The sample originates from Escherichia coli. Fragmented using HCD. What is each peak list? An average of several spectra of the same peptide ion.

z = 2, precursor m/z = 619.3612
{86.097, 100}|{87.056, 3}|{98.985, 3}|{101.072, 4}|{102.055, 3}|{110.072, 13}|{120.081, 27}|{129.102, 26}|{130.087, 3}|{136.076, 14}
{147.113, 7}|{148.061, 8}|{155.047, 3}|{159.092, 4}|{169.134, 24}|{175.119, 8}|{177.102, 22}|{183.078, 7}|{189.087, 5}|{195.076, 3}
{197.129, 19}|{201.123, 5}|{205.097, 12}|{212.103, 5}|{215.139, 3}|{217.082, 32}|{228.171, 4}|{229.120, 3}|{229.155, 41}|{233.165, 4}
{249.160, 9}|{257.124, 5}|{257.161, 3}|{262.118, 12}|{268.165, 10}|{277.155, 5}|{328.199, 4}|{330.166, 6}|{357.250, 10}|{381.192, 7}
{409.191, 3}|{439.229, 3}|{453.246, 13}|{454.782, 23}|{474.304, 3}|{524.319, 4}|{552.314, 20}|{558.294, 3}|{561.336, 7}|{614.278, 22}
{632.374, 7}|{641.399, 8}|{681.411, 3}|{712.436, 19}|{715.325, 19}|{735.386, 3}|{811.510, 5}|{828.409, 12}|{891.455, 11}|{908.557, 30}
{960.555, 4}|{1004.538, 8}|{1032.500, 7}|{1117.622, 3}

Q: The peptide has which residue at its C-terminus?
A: Leucine or isoleucine, written L/I.

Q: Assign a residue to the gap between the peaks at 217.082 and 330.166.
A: They sit 113.084 apart, and that matches leucine or isoleucine (L/I) (residue mass 113.084).

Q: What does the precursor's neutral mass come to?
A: 1236.708 Da, found by subtracting 1.00728 from the m/z and multiplying the difference by 2.

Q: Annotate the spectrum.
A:
  229.155 y(2) +PL
  357.250 y(3) +K
  641.399 y(7)
  712.436 y(8) +A
  811.510 y(9) +V
  908.557 y(10) +P
  454.782 y(10)^2+
  217.082 b(2) +TD
  330.166 b(3) +I
  189.087 a(2)
  257.124 internal-AGGA
  268.165 internal-PVA
  453.246 internal-PVAGGA
  86.097 imm(L/I)

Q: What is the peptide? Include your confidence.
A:
  TDIPVAGGAVKPL: near certain

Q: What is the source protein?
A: Pyrimidine-specific ribonucleoside hydrolase RihA (rihA, P41409), residues 59 to 71.

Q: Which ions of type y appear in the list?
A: y2, y3, y7, y8, y9 and y10.